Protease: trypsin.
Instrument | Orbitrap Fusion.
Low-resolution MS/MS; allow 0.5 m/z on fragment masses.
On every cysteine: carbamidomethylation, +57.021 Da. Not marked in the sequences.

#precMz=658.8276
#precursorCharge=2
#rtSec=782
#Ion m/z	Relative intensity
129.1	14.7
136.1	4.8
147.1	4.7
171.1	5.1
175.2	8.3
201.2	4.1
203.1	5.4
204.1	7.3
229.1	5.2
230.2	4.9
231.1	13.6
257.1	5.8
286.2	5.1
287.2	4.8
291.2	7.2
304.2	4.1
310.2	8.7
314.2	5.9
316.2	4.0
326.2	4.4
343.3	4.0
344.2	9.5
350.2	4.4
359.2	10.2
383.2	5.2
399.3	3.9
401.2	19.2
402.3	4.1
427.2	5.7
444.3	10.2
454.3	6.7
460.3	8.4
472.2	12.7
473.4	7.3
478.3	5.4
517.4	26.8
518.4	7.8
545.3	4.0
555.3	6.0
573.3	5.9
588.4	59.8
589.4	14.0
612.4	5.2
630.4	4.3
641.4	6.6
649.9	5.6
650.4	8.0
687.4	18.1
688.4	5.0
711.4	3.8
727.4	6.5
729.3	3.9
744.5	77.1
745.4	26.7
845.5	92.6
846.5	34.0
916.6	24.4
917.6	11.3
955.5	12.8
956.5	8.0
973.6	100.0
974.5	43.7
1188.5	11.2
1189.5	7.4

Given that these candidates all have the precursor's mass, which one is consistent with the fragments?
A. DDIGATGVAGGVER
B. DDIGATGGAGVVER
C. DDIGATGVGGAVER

Candidate A, DDIGATGVAGGVER. Matched b and y ions: 17 for A, 13 for B and 15 for C.

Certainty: firm
Annotated peaks: {"y1": 175.2, "y2": 304.2, "y4": 460.3, "y5": 517.4, "y6": 588.4, "y7": 687.4, "y8": 744.5, "y9": 845.5, "y10": 916.6, "y11": 973.6, "b2": 231.1, "b3": 344.2, "b4": 401.2, "b5": 472.2, "b6": 573.3, "b7": 630.4, "b8": 729.3, "y2-H2O": 286.2, "y8-NH3": 727.4, "y11-H2O": 955.5, "b3-H2O": 326.2, "b4-H2O": 383.2, "b5-H2O": 454.3, "b6-H2O": 555.3, "b7-H2O": 612.4, "b8-H2O": 711.4, "a2": 203.1, "a3": 316.2, "a5": 444.3, "a6": 545.3, "precursor-H2O²⁺": 649.9, "b4 isotope": 402.3, "y5 isotope": 518.4, "y6 isotope": 589.4, "y7 isotope": 688.4, "y8 isotope": 745.4, "y9 isotope": 846.5, "y10 isotope": 917.6, "y11 isotope": 974.5}